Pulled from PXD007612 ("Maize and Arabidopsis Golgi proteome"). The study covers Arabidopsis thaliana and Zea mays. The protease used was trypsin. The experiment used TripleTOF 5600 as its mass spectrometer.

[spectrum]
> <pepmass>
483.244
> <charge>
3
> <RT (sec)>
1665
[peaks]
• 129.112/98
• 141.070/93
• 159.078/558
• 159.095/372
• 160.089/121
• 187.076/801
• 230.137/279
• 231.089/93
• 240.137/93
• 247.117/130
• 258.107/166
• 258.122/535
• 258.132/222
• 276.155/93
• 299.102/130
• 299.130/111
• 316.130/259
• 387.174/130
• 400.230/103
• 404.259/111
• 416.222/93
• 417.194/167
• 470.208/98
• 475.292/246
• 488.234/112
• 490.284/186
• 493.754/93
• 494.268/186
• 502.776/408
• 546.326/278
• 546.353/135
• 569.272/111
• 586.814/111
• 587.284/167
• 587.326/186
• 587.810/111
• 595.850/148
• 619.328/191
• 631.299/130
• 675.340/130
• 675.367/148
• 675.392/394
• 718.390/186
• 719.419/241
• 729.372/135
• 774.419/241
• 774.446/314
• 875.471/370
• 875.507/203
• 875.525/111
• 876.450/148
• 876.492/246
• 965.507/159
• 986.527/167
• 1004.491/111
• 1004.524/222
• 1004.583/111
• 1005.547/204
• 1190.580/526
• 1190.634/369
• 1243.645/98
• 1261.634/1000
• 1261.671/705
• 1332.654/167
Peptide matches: {"DAAWETVEAAKEK": 0.99}
Elemental formula: C63H98N16O23; Explained intensity: 49%; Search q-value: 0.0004; Precursor neutral mass: 1446.710 Da; Stretches of unproven order: E12-K13
Explained peaks: a2 = 159.078; b2 = 187.076; b3 = 258.107; AW internal = 258.122; y2 = 276.155; WE internal = 316.130; y3 = 404.259; y4 = 475.292; y9-H2O^2 = 493.754; y9-NH3^2 = 494.268; y9^2 = 502.776; y5 = 546.326; y10-H2O^2 = 586.814; y10-NH3^2 = 587.284; y6 = 675.367; y7 = 774.446; y8 = 875.471; y9-H2O = 986.527; y9 = 1004.524; y10 = 1190.580; y11-H2O = 1243.645; y11 = 1261.634; y12 = 1332.654